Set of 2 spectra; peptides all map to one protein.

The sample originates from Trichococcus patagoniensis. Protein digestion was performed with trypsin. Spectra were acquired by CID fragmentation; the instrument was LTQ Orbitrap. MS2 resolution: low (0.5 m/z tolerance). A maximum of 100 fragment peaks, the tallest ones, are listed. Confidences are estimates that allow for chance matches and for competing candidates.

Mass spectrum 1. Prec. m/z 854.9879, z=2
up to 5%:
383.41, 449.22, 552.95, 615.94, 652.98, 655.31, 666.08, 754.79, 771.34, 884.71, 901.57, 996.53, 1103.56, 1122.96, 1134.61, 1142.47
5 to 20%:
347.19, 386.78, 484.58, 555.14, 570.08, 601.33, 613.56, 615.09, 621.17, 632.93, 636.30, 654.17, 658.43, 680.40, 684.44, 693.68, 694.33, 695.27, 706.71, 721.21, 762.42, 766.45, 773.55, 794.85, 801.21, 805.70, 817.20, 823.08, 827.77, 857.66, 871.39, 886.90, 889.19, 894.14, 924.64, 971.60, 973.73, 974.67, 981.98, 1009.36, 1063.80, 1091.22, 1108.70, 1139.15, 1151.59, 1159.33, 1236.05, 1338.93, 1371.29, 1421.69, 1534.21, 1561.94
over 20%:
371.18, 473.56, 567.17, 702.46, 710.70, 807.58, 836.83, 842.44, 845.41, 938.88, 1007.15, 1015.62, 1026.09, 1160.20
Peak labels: 601.33 y5, 702.46 y6, 1015.62 y9, 1338.93 y12, 371.18 b3, 694.33 b6, 1108.70 b10, 1421.69 b13, 684.44 y6-H2O, 1561.94 y14-H2O
Candidate: (ac)-SQLPLIEAITQGQLR
Reliability: 99%
Next best: n/a

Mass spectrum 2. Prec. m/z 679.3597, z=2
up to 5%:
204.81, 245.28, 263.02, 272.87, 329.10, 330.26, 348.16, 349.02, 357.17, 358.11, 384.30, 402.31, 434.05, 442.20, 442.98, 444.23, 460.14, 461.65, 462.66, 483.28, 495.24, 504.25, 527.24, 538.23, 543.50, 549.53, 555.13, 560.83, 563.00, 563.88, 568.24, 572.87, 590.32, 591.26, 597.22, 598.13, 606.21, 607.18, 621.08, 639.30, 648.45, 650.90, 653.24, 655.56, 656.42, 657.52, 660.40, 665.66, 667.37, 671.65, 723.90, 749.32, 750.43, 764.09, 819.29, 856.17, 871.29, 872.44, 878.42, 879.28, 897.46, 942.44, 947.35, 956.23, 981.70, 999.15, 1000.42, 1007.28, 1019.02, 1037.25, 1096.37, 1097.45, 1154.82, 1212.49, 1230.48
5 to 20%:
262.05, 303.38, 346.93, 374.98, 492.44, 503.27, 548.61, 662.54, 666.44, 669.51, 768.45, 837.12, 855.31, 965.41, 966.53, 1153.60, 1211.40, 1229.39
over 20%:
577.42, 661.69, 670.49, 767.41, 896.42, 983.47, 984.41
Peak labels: 402.31 y3, 503.27 y4, 666.44 y5, 767.41 y6, 896.42 y7, 983.47 y8, 492.44 y8++, 1153.60 y10, 577.42 y10++, 650.90 y11++, 262.05 b3, 591.26 b6, 855.31 b8, 749.32 y6-H2O, 878.42 y7-H2O, 965.41 y8-H2O, 670.49 precursor-H2O++, 504.25 y4 isotope, 667.37 y5 isotope, 768.45 y6 isotope, 856.17 b8 isotope, 879.28 y7-H2O isotope, 897.46 y7 isotope, 984.41 y8 isotope
Candidate: GFGISETYTVRK
Reliability: 99%
Next best: n/a

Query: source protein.
Large ribosomal subunit protein bL19 (rplS, A0A2T5IAE0).

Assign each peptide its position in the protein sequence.
SQLPLIEAITQGQLR (2-16), GFGISETYTVRK (54-65).

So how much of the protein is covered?
The sequence coverage is 27 of 117 residues, equal to 23%.